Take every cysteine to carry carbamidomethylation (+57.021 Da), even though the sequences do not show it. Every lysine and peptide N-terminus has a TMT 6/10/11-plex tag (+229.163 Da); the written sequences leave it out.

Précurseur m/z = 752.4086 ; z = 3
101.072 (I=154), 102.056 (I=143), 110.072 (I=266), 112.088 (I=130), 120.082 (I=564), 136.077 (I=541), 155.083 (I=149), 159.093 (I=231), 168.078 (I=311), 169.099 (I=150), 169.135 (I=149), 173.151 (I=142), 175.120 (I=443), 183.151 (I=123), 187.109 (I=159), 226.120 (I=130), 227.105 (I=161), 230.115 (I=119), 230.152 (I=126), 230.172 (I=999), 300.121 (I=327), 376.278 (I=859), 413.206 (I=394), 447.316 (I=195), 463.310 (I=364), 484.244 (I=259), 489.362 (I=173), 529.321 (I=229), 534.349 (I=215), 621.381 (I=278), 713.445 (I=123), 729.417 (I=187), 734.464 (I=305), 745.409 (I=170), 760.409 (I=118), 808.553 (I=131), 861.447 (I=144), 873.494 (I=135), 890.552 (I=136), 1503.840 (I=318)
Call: NLDTSLLDGVIQVDAEPAR - toss-up, 60%; alternatively ELLGAEATRNM(ox)PPALRDR - long shot, 5%
The fragments do not clearly separate these candidates.
Observed mass: 2254.204 Da
Peak annotations, taking the likeliest candidate:
mz,ion
175.120,y1
760.409,b5
873.494,b6
101.072,Imm-Q
102.056,Imm-E
112.088,Imm-R-NH3
230.172,tag ion

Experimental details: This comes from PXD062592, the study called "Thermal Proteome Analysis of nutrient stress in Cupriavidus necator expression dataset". Sampled organism(s): Cupriavidus necator H16. Cells lysed in urea or heated over a 30–100 °C gradient then lysed; tryptic digestion, TMT-10plex labelling for thermal profiling; nano-LC C18, 300 min gradient; Q Exactive positive mode, top-12 DDA HCD; MaxQuant search. The sample: strain: H16; material: cells. enzyme=trypsin. These spectra were measured on Q Exactive. Note that fragments of known charge are reported as if singly charged.